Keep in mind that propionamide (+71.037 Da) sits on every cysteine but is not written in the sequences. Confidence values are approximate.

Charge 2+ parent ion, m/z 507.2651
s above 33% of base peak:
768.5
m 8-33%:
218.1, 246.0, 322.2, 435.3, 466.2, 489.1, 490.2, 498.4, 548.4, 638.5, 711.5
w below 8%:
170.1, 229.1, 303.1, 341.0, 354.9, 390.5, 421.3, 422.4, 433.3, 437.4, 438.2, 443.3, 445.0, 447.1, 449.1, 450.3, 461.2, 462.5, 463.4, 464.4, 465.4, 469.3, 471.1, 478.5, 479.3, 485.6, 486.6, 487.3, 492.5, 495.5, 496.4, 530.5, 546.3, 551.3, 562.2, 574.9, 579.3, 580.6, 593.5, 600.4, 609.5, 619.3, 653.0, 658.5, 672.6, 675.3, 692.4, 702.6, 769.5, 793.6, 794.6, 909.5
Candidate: NMGYILFR
Confidence: 99%
Modifications: none; Calculated mass: 1012.5164 Da; Matched intensity: 67%; Cleavages seen: 6 of 7; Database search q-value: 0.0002; Neutral mass: 1012.516 Da; Order not fixed by the main ion series: F7-R8
Matched peaks:
ion	m/z
y2	322.2
y3	435.3
y4	548.4
y5	711.5
y6	768.5
y7^2	450.3
b2	246.0
b3	303.1
b4	466.2
b5	579.3
b6	692.4
b4-17	449.1
b5-17	562.2
b6-17	675.3
a2	218.1
a4	438.2
p-18^2	498.4
y6 iso1	769.5

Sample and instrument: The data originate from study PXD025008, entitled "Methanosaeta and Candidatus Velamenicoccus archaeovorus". Recorded for this sample: run type: fraction series; organism: Methanosaeta and Candidatus Velamenicoccus archaeovorus (enrichment culture); material: cells; medium: methanogenic medium with limonene as carbon source; extract: 10 000 S pellet (10kS cells); fraction: gel slice 02. Cleavage enzyme: trypsin. Spectra were recorded on LTQ Orbitrap Velos using CID fragmentation. MS2 resolution: low (0.5 m/z tolerance).